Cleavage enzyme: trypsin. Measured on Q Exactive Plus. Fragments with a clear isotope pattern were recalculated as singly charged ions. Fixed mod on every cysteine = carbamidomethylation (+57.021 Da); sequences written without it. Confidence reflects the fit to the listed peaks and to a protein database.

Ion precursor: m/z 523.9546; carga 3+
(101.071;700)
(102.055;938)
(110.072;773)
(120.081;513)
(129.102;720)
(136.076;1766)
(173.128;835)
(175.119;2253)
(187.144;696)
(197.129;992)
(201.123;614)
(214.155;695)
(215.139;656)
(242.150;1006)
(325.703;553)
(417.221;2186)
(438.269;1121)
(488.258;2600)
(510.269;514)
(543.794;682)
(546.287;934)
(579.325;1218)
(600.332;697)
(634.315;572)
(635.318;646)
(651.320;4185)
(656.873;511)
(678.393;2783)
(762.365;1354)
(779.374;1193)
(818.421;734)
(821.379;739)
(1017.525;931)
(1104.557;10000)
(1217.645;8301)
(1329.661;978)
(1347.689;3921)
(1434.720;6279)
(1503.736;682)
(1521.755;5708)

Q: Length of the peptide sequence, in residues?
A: 14 residues.

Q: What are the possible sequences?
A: {"TLHNLVIQYAGQGR": "99%"}

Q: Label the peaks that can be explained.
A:
175.119 y1
417.221 y4
488.258 y5
651.320 y6
779.374 y7
215.139 b2
579.325 b5
678.393 b6
197.129 b2-H2O
187.144 a2
101.071 Q immonium
110.072 H immonium
136.076 Y immonium